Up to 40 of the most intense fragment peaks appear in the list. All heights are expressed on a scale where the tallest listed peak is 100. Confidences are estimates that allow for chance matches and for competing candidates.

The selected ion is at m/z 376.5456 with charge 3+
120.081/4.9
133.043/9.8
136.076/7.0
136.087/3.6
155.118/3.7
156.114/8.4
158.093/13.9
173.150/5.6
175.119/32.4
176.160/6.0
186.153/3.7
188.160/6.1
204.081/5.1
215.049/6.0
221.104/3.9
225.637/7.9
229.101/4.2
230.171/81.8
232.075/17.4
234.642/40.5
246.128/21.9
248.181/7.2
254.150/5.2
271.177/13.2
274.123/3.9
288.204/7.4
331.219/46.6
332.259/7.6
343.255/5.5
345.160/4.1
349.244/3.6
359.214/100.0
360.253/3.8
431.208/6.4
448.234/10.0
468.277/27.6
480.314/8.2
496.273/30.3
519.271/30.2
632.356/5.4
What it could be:
1. (tmt)-EHIAC(cam)LR (99%)
PTMs: a TMT 6/10/11-plex tag on the N-terminus and carbamidomethylation on C5 | Theoretical neutral mass: 1126.6120 Da | Mass error: +2.6 ppm | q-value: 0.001 | Taxon: Mus musculus | Residues whose order the peaks leave open: none
Peak identities:
mz,ion
359.214,b1
230.171,cleaved tag
331.219,a1
175.119,y1
496.273,b2
519.271,y4
468.277,a2
246.128,internal C(cam)L-CO
232.075,internal AC(cam)
158.093,y1-NH3
271.177,y2-NH3
448.234,y3
133.043,imm. C(cam)
288.204,y2
431.208,y3-NH3
632.356,y5
204.081,internal AC(cam)-CO
345.160,internal IAC(cam)
274.123,internal C(cam)L

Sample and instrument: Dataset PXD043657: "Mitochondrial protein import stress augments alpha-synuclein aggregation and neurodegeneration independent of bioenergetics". The sample derives from Mus musculus. Experimental condition: material: spinal cord, Triton X-100 insoluble fraction; extract: 0.5% Triton X-100 insoluble fraction. The peptides result from digestion with trypsin. Instrument used: Orbitrap Fusion Lumos.